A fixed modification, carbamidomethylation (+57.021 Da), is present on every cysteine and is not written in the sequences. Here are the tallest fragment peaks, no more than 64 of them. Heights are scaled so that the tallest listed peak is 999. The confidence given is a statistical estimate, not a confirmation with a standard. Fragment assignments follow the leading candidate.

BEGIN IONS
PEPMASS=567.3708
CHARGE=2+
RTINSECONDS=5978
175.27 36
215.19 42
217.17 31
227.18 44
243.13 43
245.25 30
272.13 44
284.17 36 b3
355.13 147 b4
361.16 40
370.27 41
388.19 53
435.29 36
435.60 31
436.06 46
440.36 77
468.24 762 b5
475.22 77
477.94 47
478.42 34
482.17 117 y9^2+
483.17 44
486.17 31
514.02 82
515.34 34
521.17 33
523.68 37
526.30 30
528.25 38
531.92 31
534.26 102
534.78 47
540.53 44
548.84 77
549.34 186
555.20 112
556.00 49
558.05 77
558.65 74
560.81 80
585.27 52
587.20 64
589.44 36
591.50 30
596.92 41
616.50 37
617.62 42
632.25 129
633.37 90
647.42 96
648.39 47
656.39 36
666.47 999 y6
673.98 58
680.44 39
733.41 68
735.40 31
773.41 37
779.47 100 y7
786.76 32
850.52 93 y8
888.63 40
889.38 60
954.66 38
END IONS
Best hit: AVLALPPIALR - strong
Modified residues: none; Calculated monoisotopic mass: 1132.7332 Da; Precursor mass error: -5.4 ppm; Measured neutral mass: 1132.727 Da

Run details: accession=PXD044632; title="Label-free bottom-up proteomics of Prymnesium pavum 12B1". The sample is from Prymnesium parvum. Recorded for this sample: strain: 12B1; material: lyophilized cell pellet; extract: tryptic peptides (urea/SDS lysate). The peptides result from digestion with trypsin. Acquired on Orbitrap Fusion with CID. The fragment scans are low resolution (about ±0.5 m/z).